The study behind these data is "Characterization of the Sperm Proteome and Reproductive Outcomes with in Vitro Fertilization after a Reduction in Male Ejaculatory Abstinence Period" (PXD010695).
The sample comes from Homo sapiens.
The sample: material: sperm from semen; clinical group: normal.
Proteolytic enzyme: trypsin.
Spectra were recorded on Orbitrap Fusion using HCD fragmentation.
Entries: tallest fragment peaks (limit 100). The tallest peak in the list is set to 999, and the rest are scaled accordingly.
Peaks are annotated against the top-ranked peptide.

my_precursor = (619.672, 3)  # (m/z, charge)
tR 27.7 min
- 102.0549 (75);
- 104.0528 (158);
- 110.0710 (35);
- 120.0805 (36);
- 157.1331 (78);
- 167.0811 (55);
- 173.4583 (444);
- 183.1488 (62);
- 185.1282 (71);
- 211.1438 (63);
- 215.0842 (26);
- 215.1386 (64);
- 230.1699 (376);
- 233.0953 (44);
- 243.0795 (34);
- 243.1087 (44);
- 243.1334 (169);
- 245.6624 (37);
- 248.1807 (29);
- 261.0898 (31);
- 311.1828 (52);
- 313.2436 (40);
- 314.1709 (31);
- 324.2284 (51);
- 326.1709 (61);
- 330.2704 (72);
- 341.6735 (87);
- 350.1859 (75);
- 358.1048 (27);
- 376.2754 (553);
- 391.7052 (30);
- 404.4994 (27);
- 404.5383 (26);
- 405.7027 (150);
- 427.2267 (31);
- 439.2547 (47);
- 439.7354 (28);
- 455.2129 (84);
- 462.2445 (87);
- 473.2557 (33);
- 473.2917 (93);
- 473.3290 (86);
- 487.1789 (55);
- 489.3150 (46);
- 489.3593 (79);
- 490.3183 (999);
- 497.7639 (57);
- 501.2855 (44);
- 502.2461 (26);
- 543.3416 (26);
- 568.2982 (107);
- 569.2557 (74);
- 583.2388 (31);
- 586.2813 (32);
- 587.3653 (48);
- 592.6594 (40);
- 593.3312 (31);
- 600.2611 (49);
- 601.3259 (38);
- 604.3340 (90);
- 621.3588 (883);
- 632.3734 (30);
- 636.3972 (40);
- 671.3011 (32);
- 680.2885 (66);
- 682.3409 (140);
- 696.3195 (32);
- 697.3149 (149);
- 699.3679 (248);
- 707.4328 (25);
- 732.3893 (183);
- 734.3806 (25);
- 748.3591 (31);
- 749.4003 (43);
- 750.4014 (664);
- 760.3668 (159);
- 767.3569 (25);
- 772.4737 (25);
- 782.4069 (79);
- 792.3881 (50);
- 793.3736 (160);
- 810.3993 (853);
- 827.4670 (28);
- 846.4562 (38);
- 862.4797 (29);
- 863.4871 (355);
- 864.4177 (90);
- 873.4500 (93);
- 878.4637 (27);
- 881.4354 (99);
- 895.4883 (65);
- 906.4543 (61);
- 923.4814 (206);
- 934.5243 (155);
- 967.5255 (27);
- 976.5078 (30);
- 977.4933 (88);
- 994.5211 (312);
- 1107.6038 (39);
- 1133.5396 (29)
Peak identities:
376.28 → y1 +K[TMT6plex]
490.32 → y2 +N
245.66 → y2 2+
621.36 → y3 +M
311.18 → y3 2+
750.40 → y4 +E
863.49 → y5 +L
934.52 → y6 +A
211.14 → b2 +LP
324.23 → b3 +I
439.25 → b4 +D
568.30 → b5 +E
682.34 → b6 +N
810.40 → b7 +Q
923.48 → b8 +L
994.52 → b9 +A
1107.60 → b10 +L
473.29 → y2-NH3
604.33 → y3-NH3
732.39 → y4-H2O
846.46 → y5-NH3
792.39 → b7-H2O
793.37 → b7-NH3
906.45 → b8-NH3
976.51 → b9-H2O
977.49 → b9-NH3
183.15 → a2
782.41 → a7
895.49 → a8
157.13 → int. LA-CO
185.13 → int. LA
215.14 → int. LE-CO
233.10 → int. EM-CO
243.08 → int. EM-H2O
243.11 → int. NQ
243.13 → int. LE
261.09 → int. EM
314.17 → int. ALE
326.17 → int. PID
427.23 → int. NQLA
455.21 → int. PIDE
487.18 → int. DENQ
569.26 → int. PIDEN
697.31 → int. PIDENQ
102.05 → immonium E
104.05 → immonium M
230.17 → cleaved tag
Proposed peptide: LPIDENQLALEMNK[TMT6plex] 98%
Mods: a TMT 6/10/11-plex tag on K14 | Elemental formula: C78[13C]4H138N19[15N]O26S | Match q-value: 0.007 | Protein: Neprilysin (MME, P08473) | Protein's organism: Homo sapiens | Measured neutral mass: 1855.994 Da